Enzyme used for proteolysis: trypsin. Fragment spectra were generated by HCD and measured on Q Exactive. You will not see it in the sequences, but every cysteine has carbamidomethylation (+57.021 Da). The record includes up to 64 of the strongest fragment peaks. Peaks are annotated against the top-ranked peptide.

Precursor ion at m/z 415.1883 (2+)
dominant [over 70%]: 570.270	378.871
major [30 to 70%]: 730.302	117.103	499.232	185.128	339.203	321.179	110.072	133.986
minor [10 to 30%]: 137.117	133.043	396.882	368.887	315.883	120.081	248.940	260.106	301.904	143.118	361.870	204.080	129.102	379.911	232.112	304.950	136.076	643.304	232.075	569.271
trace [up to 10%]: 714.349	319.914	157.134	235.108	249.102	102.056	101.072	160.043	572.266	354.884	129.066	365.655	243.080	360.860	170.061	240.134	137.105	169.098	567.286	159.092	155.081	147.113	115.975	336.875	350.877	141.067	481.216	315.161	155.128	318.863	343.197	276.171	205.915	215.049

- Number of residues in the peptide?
  Number of residues: 7.

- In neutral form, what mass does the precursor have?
  Subtract 1.00728 from the m/z and multiply the result by 2: 828.362 Da.

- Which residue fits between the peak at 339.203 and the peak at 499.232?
  Gap: 160.029 | Match: cysteine (C) with carbamidomethylation | Residue mass: 160.031

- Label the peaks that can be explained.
  m/z 185.128: y1
m/z 339.203: y3
m/z 499.232: y4
m/z 570.270: y5
m/z 730.302: y6
m/z 365.655: y6 2+
m/z 260.106: b2
m/z 232.112: a2
m/z 133.043: Imm-C(cam)

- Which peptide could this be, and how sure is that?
  VCACPGR(+10)
ID confidence: high, 99%
Not ruled out: none